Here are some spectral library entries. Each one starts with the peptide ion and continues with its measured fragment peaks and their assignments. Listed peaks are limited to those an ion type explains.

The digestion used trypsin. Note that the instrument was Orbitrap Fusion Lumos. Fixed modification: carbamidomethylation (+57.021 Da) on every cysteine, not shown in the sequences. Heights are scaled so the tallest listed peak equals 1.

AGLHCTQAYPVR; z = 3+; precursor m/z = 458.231
101.0707,0.046 "a2" / 110.0707,0.102 "imm(H)" / 129.0656,0.032 "b2" / 136.0755,0.554 "imm(Y)" /
158.0915,0.030 "y1-NH3" / 169.1333,0.058 "internal-PV-CO" / 175.1185,0.425 "y1" / 186.1233,0.131 "y3++" /
197.1274,0.045 "internal-PV" / 257.1599,0.052 "y2-NH3" / 274.1879,0.049 "y2" / 298.0964,0.034 "internal-HC" /
308.1713,0.065 "internal-GLH" / 311.6409,0.055 "b6-H2O++" / 320.6484,0.038 "b6++" / 353.2294,0.030 "y3-H2O" /
354.2125,0.101 "y3-NH3" / 371.2393,1.000 "y3" / 375.6725,0.049 "b7-H2O++" / 379.2082,0.080 "b4" /
384.6769,0.042 "b7++" / 468.1987,0.044 "internal-GLHC" / 534.3016,0.326 "y4" / 539.2373,0.056 "b5" /
605.3401,0.347 "y5" / 640.2865,0.105 "b6" / 716.3781,0.048 "y6-NH3" / 733.3988,0.035 "y6" /
768.3438,0.075 "b7" / 822.3553,0.045 "b8-NH3" / 839.3817,0.200 "b8"
Certainty: 99%

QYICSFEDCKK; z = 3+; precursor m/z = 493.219
102.0548,0.078 "imm(E)" / 120.0807,0.646 "imm(F)" / 129.1021,0.294 "y1-H2O" / 130.0861,0.056 "y1-NH3" /
133.0429,0.304 "imm(C(cam))" / 136.0756,0.224 "imm(Y)" / 147.1125,0.098 "y1" / 218.1218,0.060 "y3++" /
220.0747,0.101 "internal-CS-CO" / 248.0690,0.088 "internal-CS" / 264.1330,0.116 "a2" / 274.1192,0.251 "b2-H2O" /
275.2071,0.099 "y2" / 289.1323,0.136 "internal-CK" / 387.2012,0.159 "b3-H2O" / 388.1902,0.072 "b3-NH3" /
435.2378,0.325 "y3" / 547.2313,0.143 "b4-H2O" / 550.2657,0.357 "y4" / 634.2628,0.212 "b5-H2O" /
661.2966,0.305 "y5-H2O" / 679.3067,0.612 "y5" / 826.3751,0.507 "y6" / 895.3911,0.058 "y7-H2O" /
913.4092,0.777 "y7" / 1056.4142,0.274 "y8-NH3" / 1073.4366,1.000 "y8" / 1186.5209,0.112 "y9"
Certainty: 99%